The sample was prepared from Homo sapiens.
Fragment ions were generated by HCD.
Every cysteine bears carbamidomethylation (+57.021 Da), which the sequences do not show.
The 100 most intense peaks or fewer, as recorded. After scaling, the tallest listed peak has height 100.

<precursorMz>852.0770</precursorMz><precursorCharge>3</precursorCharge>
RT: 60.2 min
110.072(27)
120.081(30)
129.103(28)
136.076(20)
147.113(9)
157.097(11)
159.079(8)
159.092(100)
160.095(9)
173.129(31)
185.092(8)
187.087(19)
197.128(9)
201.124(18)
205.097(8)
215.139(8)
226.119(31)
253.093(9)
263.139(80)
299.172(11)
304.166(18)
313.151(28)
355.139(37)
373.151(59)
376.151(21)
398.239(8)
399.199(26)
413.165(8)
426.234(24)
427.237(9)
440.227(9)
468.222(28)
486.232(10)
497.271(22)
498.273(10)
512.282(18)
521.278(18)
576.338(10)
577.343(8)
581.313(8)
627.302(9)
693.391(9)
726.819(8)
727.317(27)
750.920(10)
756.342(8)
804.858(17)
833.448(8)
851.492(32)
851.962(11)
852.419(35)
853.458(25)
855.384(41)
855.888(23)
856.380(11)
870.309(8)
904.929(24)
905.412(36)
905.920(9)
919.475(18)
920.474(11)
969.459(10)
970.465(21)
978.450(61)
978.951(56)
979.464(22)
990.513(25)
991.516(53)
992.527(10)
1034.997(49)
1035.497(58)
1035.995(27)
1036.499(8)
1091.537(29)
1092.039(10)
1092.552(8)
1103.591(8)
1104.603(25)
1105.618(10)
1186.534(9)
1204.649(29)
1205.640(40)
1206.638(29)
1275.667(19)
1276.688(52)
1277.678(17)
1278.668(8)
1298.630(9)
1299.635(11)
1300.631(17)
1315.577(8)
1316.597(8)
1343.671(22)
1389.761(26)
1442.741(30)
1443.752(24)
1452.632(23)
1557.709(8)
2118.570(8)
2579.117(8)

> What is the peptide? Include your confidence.
EGWILFVTGVHEEATEEDIHDK
Estimated confidence: 0.99
Could also be: none in contention

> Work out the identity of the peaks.
* 147.113 = y1
* 399.199 = y3
* 512.282 = y4
* 627.302 = y5
* 756.342 = y6
* 1186.534 = y10
* 1315.577 = y11
* 1452.632 = y12
* 726.819 = y12²⁺
* 804.858 = y14²⁺
* 855.384 = y15²⁺
* 904.929 = y16²⁺
* 978.450 = y17²⁺
* 1034.997 = y18²⁺
* 1091.537 = y19²⁺
* 373.151 = b3
* 486.232 = b4
* 129.103 = y1-H2O
* 969.459 = y17-H2O²⁺
* 355.139 = b3-H2O
* 468.222 = b4-H2O
* 581.313 = b5-H2O
* 159.079 = a2
* 110.072 = H immonium
* 120.081 = F immonium
* 159.092 = W immonium
* 160.095 = W immonium 13C
* 855.888 = y15²⁺ 13C
* 978.951 = y17²⁺ 13C
* 1035.497 = y18²⁺ 13C
* 1035.995 = y18²⁺ 13C2
* 1036.499 = y18²⁺ 13C3
* 1092.039 = y19²⁺ 13C
Likely interfering peptide: SPQLATLADEVSASLAK/2 at m/z 850.96, with b2 185.092, b3 313.151, b4 426.234, b5 497.271, y6 576.338, y9 919.475, y10 990.513, y11 1103.591, y12 1204.649